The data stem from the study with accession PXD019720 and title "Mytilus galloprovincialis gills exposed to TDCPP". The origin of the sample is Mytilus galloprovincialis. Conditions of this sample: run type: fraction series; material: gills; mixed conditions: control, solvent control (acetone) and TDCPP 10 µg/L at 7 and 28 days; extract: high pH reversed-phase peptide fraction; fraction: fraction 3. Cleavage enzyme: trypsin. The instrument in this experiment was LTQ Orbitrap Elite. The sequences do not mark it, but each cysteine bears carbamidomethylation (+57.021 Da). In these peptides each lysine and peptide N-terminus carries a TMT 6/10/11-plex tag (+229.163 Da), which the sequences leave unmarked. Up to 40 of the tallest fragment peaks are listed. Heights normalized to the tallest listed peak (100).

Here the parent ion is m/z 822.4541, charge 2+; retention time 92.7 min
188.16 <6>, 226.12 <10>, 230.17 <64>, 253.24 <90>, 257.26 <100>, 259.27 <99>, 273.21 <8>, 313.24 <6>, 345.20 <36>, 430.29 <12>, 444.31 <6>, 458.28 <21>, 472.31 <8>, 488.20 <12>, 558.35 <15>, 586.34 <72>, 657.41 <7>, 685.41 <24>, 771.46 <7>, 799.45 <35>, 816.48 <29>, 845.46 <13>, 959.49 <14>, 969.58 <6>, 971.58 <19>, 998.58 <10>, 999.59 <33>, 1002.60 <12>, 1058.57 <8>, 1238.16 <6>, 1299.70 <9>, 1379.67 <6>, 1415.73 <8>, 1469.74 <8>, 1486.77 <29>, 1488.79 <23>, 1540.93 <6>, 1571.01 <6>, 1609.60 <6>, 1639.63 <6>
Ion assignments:
230.17 → cleaved tag
345.20 → b1
430.29 → a2
458.28 → b2
488.20 → y4
558.35 → a3
586.34 → b3
657.41 → a4
685.41 → b4
771.46 → a5
799.45 → b5
845.46 → y5
959.49 → y6
1058.57 → y7
1299.70 → y9
Peptide: DLQVNKPQED (99%)
Precursor error: +0.3 ppm
Matched intensity: 39%
From protein: Plastin-3 (MGAL_10B016256, A0A8B6C763)
Location: 614-623
Taxon: Mytilus galloprovincialis
Neutral mass: 1642.894 Da
Order not shown by the fragments: P7-D10